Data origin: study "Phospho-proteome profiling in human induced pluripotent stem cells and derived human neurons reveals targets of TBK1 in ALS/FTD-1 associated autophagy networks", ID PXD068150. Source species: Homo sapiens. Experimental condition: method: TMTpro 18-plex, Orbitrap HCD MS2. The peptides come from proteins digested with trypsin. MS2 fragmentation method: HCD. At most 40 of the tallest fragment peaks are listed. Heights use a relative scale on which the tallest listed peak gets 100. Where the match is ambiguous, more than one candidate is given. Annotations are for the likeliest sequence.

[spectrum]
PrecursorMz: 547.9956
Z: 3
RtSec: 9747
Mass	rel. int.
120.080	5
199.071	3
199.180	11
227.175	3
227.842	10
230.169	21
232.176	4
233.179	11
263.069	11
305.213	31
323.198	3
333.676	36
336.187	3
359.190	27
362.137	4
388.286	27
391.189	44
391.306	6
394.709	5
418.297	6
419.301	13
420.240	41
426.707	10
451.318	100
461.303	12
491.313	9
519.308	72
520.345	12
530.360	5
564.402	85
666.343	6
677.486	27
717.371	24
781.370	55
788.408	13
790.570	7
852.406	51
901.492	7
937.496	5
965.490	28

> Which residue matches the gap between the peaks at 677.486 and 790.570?
Observed 113.084, residue mass 113.084, matched to leucine or isoleucine (L/I).

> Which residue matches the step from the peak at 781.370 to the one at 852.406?
The match is alanine (A): gap 71.036, residue mass 71.037.

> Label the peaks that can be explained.
  199.180 internal LI-CO
  227.175 internal LI
  263.069 internal M(ox)D
  305.213 cleaved tag
  362.137 internal VM(ox)D
  420.240 b(1)
  451.318 y(1)
  491.313 a(2)
  519.308 b(2)
  564.402 y(2)
  666.343 b(3)
  677.486 y(3)
  717.371 b(4)-CH4SO
  781.370 b(4)
  788.408 b(5)-CH4SO
  790.570 y(4)
  852.406 b(5)
  901.492 b(6)-CH4SO
  937.496 a(6)
  965.490 b(6)

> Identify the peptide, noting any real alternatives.
(tmtpro)-DVM(ox)DALILK(tmtpro)
P(correct): 99%
Alternative assignments: none close

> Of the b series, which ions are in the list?
b1, b2, b3, b4, b5 and b6.

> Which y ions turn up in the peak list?
y1, y2, y3 and y4.

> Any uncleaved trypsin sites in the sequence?
No missed sites.